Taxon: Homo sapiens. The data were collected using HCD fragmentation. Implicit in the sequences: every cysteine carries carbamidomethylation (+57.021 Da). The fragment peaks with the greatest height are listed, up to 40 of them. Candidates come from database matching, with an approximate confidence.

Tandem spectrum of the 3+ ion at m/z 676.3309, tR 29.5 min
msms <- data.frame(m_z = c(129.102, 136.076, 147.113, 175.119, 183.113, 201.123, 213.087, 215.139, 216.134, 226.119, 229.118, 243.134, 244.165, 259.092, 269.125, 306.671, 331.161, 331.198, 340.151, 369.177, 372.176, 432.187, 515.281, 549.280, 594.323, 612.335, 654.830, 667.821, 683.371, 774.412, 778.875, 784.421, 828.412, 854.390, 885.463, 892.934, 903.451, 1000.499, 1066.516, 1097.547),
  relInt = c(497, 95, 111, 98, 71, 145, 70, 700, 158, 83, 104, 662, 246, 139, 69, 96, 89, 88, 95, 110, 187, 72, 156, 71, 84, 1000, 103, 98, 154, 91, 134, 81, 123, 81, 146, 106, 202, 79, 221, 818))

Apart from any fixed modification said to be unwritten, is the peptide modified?
Modifications to report: none.

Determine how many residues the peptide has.
Residue count: 19.

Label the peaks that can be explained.
147.113: y1, 244.165: y2, 331.198: y3, 515.281: y5, 612.335: y6, 306.671: y6 2+, 683.371: y7, 784.421: y8, 885.463: y9, 1000.499: y10, 1097.547: y11, 549.280: y11 2+, 778.875: y15 2+, 828.412: y16 2+, 892.934: y17 2+, 243.134: b2, 372.176: b3, 129.102: y1-H2O, 594.323: y6-H2O, 215.139: a2, 201.123: int(EV-CO), 213.087: int(PD), 216.134: int(SK), 229.118: int(EV), 259.092: int(EE), 331.161: int(DSK), 369.177: int(PPSS)

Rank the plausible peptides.
IEEVEDSKPDTTAPPSSPK
Certainty: firm